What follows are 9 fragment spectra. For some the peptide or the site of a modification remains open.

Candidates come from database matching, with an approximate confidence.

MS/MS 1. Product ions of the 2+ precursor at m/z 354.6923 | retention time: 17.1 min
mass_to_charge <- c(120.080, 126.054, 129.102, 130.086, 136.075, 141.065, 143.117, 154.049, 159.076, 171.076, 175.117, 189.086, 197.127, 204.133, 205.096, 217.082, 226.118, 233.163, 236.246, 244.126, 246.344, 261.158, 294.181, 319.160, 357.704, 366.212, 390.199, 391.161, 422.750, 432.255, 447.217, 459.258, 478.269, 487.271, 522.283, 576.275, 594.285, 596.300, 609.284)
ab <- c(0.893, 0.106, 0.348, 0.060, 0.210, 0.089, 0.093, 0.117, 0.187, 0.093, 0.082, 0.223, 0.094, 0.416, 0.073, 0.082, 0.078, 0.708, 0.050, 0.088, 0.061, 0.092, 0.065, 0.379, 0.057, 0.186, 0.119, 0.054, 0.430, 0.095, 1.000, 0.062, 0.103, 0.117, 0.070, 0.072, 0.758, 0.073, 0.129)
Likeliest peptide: FIGEGGK via the M+1 peak
Certainty: high
Next best: none
Calculated monoisotopic mass: 706.3650 Da; Cleavages seen: 4 of 6; Species: Caenorhabditis elegans
Peak labels: F immonium = 120.08 | y1-H2O = 129.10 | y1-NH3 = 130.09 | y2 = 204.13 | a2 = 233.16 | y3-NH3 = 244.13 | b2 = 261.16 | y4 = 390.20 | b4 = 447.22

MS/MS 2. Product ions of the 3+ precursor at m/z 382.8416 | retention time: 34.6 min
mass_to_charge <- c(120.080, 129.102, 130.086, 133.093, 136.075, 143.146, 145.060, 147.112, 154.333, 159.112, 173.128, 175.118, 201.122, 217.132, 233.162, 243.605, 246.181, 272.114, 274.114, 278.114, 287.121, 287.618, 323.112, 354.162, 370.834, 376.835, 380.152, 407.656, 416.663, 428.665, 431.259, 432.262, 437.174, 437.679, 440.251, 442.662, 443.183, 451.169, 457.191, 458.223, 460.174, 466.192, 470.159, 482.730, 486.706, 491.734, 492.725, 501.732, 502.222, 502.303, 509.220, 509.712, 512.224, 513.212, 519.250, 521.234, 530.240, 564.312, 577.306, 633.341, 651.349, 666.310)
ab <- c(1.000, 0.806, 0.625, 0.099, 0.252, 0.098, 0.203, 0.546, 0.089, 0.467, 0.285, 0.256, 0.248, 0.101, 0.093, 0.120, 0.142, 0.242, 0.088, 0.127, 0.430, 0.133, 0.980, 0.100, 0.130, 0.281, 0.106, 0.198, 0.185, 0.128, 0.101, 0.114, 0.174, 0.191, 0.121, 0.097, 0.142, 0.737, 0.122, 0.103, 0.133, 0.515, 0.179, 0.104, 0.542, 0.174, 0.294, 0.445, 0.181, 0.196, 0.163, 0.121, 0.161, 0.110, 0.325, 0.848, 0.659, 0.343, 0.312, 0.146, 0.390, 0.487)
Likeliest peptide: SGSIFDAANVK with a calcium ion in place of two protons (+37.947 Da); the site is not settled
Certainty: high
Next best: none
Species: Caenorhabditis elegans
Peak labels: F immonium = 120.08 | y1-H2O = 129.10 | y1-NH3 = 130.09 | b2 = 145.06 | y1 = 147.11 | y2 = 246.18 | parent-H2O+++ = 376.84 | y4 = 431.26 | y8++ = 458.22 | y9-H2O++ = 492.73 | y9++ = 501.73 | y5 = 502.30 | y10-H2O++ = 521.23 | y10++ = 530.24

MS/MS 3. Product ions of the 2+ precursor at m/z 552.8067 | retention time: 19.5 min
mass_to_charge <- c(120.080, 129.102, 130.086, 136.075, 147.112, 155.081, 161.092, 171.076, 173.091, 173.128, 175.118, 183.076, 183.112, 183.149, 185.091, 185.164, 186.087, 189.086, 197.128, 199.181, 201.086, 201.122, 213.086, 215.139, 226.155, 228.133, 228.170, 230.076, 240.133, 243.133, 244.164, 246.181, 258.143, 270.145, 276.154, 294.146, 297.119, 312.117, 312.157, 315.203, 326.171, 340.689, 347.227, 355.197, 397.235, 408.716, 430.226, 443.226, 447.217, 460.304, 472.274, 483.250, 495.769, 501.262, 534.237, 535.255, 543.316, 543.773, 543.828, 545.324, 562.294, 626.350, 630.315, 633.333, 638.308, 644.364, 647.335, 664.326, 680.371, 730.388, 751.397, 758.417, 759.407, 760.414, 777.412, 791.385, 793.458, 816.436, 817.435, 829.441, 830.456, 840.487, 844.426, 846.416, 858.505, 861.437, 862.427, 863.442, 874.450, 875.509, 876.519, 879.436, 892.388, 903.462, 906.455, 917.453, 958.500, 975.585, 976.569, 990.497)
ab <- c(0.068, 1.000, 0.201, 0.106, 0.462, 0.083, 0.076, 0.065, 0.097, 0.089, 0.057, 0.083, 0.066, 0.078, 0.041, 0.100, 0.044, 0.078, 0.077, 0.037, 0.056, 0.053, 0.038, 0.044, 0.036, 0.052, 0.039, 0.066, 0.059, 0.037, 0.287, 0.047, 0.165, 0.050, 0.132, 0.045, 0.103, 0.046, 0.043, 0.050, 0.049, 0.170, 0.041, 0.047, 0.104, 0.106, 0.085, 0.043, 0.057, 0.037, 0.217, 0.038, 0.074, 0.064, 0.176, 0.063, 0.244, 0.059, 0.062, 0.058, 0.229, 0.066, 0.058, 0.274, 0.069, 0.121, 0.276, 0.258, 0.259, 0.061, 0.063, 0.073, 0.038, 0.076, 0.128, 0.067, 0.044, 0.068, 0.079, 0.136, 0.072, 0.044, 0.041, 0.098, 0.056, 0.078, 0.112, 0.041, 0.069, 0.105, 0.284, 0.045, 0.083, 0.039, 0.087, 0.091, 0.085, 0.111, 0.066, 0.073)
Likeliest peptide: [Glu->pyro-Glu]-ETVIHAPVEK
Certainty: moderate
Next best: none
Peak labels: y1-H2O = 129.10 | y1-NH3 = 130.09 | y1 = 147.11 | a2 = 185.09 | b2 = 213.09 | y2-H2O = 258.14 | y2 = 276.15 | b3-H2O = 294.15 | b3 = 312.16 | internal PVE = 326.17 | y6++ = 340.69 | y7++ = 397.24 | y4 = 472.27 | y5 = 543.32 | b5 = 562.29 | b6 = 633.33 | y6 = 680.37 | b7 = 730.39 | y7 = 793.46 | b8 = 829.44 | y8-NH3 = 875.51 | b9 = 958.50

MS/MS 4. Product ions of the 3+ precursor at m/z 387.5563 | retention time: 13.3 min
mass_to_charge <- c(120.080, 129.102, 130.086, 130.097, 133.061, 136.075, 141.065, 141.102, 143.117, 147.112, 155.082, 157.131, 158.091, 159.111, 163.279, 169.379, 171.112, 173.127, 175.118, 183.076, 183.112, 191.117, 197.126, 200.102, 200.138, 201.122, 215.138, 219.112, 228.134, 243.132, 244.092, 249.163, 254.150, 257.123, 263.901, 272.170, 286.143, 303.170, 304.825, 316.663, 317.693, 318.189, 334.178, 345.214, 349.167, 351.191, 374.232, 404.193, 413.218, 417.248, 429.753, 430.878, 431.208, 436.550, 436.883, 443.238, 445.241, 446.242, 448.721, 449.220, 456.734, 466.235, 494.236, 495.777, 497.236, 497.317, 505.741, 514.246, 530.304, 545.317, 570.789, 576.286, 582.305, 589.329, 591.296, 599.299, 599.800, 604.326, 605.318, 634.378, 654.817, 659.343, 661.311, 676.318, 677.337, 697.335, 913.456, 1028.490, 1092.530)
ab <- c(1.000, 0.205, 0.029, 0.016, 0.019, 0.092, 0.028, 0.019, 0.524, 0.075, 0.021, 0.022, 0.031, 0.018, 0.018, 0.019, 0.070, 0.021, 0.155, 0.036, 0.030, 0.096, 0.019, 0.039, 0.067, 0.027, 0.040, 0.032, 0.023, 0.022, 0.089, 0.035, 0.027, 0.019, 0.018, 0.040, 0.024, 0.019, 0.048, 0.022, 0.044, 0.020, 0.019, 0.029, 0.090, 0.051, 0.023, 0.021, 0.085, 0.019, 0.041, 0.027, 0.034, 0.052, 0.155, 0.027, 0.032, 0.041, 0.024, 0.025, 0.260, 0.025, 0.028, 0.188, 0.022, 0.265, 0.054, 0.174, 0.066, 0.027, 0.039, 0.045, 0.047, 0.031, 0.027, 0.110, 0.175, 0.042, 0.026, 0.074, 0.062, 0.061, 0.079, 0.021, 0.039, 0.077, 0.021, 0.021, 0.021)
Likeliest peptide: GIN[Deamidated]QLHPKPR
Certainty: high
Next best: GINQ[Deamidated]LHPKPR, very low
Localization is not certain.
Calculated monoisotopic mass: 1159.6462 Da; Cleavages seen: 7 of 9; Species: Caenorhabditis elegans
Peak labels, taking the likeliest candidate: a2 = 143.12 | y1-NH3 = 158.09 | b2 = 171.11 | y1 = 175.12 | y4++ = 249.16 | y2 = 272.17 | b3 = 286.14 | y5++ = 317.69 | y6++ = 374.23 | y7-NH3++ = 429.75 | b8++ = 445.24 | internal N[Deamidated]QLH = 494.24 | y8++ = 495.78 | y4 = 497.32 | y5 = 634.38

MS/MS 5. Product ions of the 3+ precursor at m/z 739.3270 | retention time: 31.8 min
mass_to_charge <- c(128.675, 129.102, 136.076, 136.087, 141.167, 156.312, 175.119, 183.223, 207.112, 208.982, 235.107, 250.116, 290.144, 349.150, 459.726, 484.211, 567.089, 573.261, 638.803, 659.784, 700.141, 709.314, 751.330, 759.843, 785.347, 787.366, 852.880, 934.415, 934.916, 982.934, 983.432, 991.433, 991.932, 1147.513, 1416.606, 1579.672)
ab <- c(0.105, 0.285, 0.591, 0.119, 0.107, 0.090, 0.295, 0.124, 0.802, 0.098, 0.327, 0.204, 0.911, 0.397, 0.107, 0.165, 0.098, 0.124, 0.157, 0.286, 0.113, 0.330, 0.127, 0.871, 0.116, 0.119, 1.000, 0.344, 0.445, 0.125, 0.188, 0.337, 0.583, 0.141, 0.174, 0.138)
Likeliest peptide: AYNYWTVSSRPENNEN[Deamidated]DR
Certainty: moderate
Next best: AYNYWTVSSRPEN[Deamidated]NENDR, very low
Localization is not certain.
Species: Caenorhabditis elegans
Peak labels, taking the likeliest candidate: Y immonium = 136.08 | y1 = 175.12 | a2 = 207.11 | b2 = 235.11 | y2 = 290.14 | b3 = 349.15 | y11++ = 659.78 | y12++ = 709.31 | y13-NH3++ = 751.33 | y13++ = 759.84 | y14++ = 852.88 | y15++ = 934.42 | y15++ isotope = 934.92 | y16++ = 991.43 | y16++ isotope = 991.93

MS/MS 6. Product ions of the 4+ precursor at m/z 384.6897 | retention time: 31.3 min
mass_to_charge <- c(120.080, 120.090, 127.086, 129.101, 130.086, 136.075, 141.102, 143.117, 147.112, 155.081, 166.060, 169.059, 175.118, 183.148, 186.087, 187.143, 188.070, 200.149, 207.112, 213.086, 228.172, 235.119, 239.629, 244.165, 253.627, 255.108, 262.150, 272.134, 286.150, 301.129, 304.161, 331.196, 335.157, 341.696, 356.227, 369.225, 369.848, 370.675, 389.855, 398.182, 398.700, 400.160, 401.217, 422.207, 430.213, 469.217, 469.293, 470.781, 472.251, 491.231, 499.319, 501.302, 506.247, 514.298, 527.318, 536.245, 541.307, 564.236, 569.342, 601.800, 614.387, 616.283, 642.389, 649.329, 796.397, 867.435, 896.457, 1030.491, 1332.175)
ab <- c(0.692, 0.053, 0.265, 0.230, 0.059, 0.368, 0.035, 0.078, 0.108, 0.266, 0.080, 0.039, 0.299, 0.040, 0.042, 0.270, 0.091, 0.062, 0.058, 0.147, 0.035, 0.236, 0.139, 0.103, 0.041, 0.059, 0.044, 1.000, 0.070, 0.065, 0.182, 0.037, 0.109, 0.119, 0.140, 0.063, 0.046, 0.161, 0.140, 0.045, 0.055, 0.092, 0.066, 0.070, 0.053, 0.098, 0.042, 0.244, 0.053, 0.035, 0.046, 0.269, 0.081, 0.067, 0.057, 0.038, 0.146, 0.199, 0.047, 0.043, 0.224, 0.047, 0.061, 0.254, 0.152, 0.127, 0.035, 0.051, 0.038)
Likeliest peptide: RDPHYAFLS[Dehydrated]YER
Certainty: moderate
Next best: RDPHYAFLSYE[Dehydrated]R, very low
Localization is not certain.
Species: Caenorhabditis elegans
Peak labels, taking the likeliest candidate: F immonium = 120.08 | Y immonium = 136.08 | y1 = 175.12 | internal DP = 213.09 | internal PH = 235.12 | b4++ = 253.63 | b2-NH3 = 255.11 | b2 = 272.13 | y2-H2O = 286.15 | internal HY = 301.13 | y2 = 304.16 | b5++ = 335.16 | b6++ = 370.68 | y9+++ = 389.86 | internal PHY = 398.18 | y6++ = 398.70 | internal AFLS[Dehydrated] = 401.22 | y10+++ = 422.21 | internal PHYA = 469.22 | b4 = 506.25 | y4 = 536.25 | internal PHYAF = 616.28 | y5 = 649.33 | y6 = 796.40 | y7 = 867.44 | y8 = 1030.49

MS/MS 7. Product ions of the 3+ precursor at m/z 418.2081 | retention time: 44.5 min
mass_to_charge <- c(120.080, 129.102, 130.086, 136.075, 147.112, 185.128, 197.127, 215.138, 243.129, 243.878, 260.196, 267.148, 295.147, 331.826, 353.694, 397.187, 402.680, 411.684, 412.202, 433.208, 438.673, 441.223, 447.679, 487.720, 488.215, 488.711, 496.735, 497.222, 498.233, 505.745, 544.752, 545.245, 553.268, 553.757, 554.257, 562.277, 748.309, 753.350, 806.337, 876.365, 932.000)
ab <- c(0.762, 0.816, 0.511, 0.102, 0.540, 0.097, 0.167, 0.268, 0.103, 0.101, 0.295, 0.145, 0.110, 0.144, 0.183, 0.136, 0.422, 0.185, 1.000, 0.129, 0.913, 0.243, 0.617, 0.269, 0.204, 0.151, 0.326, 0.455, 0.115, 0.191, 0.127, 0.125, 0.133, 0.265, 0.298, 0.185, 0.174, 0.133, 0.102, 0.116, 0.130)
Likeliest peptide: ELEALANDVLK and a calcium ion in place of two protons (+37.947 Da), position not fixed by the fragments
Certainty: high
Next best: none
Species: Caenorhabditis elegans
Peak labels: y1-H2O = 129.10 | y1-NH3 = 130.09 | y1 = 147.11 | a2 = 215.14 | y2 = 260.20 | y7-NH3++ = 397.19 | parent-H2O+++ = 412.20 | y8++ = 441.22 | y9-H2O++ = 496.74 | y9++ = 505.75

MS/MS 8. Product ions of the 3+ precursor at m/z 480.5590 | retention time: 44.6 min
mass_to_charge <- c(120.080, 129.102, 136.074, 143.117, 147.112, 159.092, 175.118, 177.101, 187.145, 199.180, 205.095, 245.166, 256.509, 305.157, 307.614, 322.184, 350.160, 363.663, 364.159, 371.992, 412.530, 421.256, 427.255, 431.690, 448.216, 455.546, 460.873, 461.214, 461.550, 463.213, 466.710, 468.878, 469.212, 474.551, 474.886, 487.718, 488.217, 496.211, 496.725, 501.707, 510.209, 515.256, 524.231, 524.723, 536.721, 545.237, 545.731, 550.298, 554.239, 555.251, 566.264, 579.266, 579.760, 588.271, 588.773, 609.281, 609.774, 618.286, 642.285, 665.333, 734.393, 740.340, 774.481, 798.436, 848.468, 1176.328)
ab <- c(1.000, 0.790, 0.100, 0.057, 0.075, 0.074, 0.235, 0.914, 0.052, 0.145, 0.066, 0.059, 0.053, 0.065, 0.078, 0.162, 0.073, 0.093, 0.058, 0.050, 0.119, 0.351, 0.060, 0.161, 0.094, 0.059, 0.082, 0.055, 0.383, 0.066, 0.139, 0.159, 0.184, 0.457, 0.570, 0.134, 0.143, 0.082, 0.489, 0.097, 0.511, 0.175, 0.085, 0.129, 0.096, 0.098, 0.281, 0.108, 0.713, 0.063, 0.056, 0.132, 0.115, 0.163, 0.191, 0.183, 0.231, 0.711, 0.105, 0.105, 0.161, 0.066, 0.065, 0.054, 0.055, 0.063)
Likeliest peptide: unassigned

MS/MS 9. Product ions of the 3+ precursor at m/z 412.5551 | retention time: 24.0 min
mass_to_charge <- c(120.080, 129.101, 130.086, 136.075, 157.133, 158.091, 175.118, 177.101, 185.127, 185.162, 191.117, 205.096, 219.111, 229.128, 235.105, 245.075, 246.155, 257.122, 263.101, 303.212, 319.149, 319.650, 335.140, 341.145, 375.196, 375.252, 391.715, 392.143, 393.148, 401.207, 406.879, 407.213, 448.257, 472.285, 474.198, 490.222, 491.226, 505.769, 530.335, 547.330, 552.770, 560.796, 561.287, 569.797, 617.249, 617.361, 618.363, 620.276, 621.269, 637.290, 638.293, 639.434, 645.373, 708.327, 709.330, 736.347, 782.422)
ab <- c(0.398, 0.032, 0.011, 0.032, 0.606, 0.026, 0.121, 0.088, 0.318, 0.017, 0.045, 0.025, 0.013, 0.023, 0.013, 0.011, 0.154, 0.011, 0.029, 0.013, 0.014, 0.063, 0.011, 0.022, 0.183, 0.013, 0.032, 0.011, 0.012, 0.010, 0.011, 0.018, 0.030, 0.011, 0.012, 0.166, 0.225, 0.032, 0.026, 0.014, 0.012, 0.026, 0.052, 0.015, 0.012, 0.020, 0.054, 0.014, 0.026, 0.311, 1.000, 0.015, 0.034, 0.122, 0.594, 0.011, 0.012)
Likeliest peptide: PQDLHDNLKR
Certainty: high
Next best: none
Calculated monoisotopic mass: 1234.6418 Da; Cleavages seen: 7 of 9; Species: Caenorhabditis elegans
Peak labels: y1-NH3 = 158.09 | y1 = 175.12 | y2 = 303.21 | b3 = 341.15 | y6++ = 391.72 | parent-NH3+++ = 406.88 | y7++ = 448.26 | y8++ = 505.77 | y4 = 530.34 | y9-H2O++ = 560.80 | y9-NH3++ = 561.29 | y9++ = 569.80 | y6 = 782.42

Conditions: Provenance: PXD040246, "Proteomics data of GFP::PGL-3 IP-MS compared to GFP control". Organism of origin: Caenorhabditis elegans. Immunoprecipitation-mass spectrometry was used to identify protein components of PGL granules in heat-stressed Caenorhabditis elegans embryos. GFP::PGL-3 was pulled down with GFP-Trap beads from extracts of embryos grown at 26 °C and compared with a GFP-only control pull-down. Sample conditions: material: embryos; treatment: heat stress (26 °C); extract: GFP-Trap immunoprecipitation. The protein sample was treated with trypsin for digestion. Instrument: Orbitrap Exploris 480, HCD.